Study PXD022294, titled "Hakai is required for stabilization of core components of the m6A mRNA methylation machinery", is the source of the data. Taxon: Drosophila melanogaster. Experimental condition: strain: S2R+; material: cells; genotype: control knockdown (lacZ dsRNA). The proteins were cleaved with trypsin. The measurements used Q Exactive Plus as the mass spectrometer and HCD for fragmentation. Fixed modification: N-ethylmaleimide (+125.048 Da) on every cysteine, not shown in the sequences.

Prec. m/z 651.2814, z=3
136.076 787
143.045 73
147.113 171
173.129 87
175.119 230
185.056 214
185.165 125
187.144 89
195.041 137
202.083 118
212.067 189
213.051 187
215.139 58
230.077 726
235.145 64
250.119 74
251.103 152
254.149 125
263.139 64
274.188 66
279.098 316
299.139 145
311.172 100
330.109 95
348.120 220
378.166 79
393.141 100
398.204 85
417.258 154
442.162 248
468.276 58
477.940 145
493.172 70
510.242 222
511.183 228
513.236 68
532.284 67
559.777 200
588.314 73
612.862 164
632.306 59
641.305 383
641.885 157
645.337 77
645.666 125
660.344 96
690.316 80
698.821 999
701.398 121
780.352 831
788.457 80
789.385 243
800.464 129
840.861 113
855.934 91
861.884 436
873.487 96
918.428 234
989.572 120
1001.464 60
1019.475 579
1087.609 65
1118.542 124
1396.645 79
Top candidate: DNYYDYVTEEQDNRK (99%)
PTMs: none; Chemical formula: C83H118N22O33; Theoretical neutral mass: 1950.8232 Da; Share of listed intensity explained: 67%; Backbone bonds with an ion: 12 of 14; Precursor neutral mass: 1950.822 Da; Order not shown by the fragments: D1-N2, N13-R14
Labelled peaks: 136.076 = immonium Y | 147.113 = y1 | 202.083 = a2 | 212.067 = b2-H2O | 213.051 = b2-NH3 | 230.077 = b2 | 235.145 = internal-YV-CO | 251.103 = internal-YD-CO | 263.139 = internal-YV | 279.098 = internal-YD | 378.166 = internal-DYV | 393.141 = b3 | 417.258 = y3 | 442.162 = internal-YYD | 510.242 = y8²⁺ | 532.284 = y4 | 559.777 = y9²⁺ | 632.306 = y10-H2O²⁺ | 641.305 = y10²⁺ | 660.344 = y5 | 698.821 = y11²⁺ | 780.352 = y12²⁺ | 789.385 = y6 | 861.884 = y13²⁺ | 918.428 = y7 | 1001.464 = y8-H2O | 1019.475 = y8 | 1118.542 = y9 | 1396.645 = y11